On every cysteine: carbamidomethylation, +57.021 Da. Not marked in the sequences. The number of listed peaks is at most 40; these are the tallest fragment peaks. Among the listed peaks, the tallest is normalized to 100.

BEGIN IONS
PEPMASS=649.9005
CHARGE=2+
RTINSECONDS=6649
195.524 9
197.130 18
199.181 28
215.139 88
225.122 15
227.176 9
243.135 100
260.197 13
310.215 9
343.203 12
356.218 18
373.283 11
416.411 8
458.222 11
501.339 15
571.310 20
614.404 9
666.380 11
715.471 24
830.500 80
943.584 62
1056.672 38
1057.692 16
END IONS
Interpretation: ELLLDTIQIIK
Match confidence: confident, 99%
Runners-up: none in contention
PTMs: none; Intensity explained: 82%; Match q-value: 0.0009; Source protein: Vitellogenin domain-containing protein (RvY_01091-1, A0A1D1UL60); Position in protein: 2535-2545; Measured neutral mass: 1297.786 Da; Residues whose order the peaks leave open: E1-L2, T6-I7, I10-K11
Fragment ions: {"LL-CO internal": 199.181, "a2": 215.139, "b2-H2O": 225.122, "LL internal": 227.176, "b2": 243.135, "y2": 260.197, "b3": 356.218, "y3": 373.283, "DTIQ internal": 458.222, "y4": 501.339, "y6": 715.471, "y7": 830.500, "y8": 943.584, "y9": 1056.672}

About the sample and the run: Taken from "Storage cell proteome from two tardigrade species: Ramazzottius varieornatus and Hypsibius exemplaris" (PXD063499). The study covers Ramazzottius varieornatus and Hypsibius exemplaris. Storage cells from 100 starved adults per replicate isolated in HBSS, filtered (35 µm), processed with iST kit (lysis, trypsin digestion); nanoLC C18 120 min gradient, Orbitrap Exploris 480 with FAIMS (CV -45/-60), DDA HCD. Conditions of this sample: material: storage cells; treatment: starved 48 h. Enzyme: trypsin. Instrument used: Orbitrap Exploris 480. Fragmentation used: HCD.